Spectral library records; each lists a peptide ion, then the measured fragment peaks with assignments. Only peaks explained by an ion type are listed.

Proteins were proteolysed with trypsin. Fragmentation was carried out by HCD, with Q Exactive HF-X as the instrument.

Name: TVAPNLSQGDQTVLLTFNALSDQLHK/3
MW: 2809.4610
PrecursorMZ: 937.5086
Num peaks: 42
101.073 8 Q immonium
120.082 20 F immonium
129.104 10 y1-H2O
147.115 19 y1
173.131 75 a2
201.126 100 b2
212.106 38 internal PN
215.143 16 internal LT
272.164 36 b3
283.144 9 internal APN
284.175 22 y2
325.191 25 internal PNL
525.320 16 y4
578.332 8 b6-H2O
586.814 13 y10²⁺
596.348 14 b6
637.336 16 y11²⁺
640.354 14 y5
685.372 10 y12-NH3²⁺
727.384 50 y6
750.422 9 y13²⁺
840.472 40 y7
847.123 31 y23³⁺
850.449 13 b9-H2O
870.804 12 y24³⁺
911.502 30 y8
1000.543 9 y18²⁺
1025.552 53 y9
1064.577 12 y19²⁺
1108.089 27 y20²⁺
1111.557 15 b11
1172.620 50 y10
1194.583 8 b12-H2O
1212.606 9 b12
1221.659 7 y22²⁺
1256.646 10 y11-NH3
1261.664 8 y23-NH3²⁺
1270.175 34 y23²⁺
1273.672 80 y11
1305.693 12 y24²⁺
1386.757 33 y12
1499.840 26 y13
Estimated confidence: near certain, 99%

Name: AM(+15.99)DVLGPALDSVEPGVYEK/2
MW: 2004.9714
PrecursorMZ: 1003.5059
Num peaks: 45
129.104 8 y1-H2O
130.088 5 y1-NH3
136.078 6 Y immonium
147.114 10 y1
155.084 4 b2-CH4SO
187.110 4 internal SV
219.083 28 b2
229.121 5 internal LD
258.149 5 y2-H2O
263.072 9 internal M(+15.99)D
270.112 5 b3-CH4SO
276.161 4 y2
328.192 13 internal DVL
334.110 71 b3
339.208 4 internal LGPA
362.142 14 internal M(+15.99)DV
369.180 4 b4-CH4SO
397.213 6 internal PALD
405.185 49 a4
433.180 56 b4
439.224 25 y3
482.269 8 b5-CH4SO
518.270 21 a5
528.253 5 b5-H2O
539.288 10 b6-CH4SO
546.265 23 b5
575.297 6 a6
585.282 4 b6-H2O
603.289 10 b6
674.361 5 y6-H2O
692.369 100 y6
702.369 7 y13²⁺
771.378 5 b8
803.404 9 y7-H2O
821.415 23 y7
884.471 5 b9
920.486 5 y8
1007.517 20 y9
1122.544 25 y10
1235.622 13 y11
1296.625 4 b13-H2O
1314.639 6 b13
1403.723 47 y13
1460.743 79 y14
1573.832 28 y15
Estimated confidence: near certain, 99%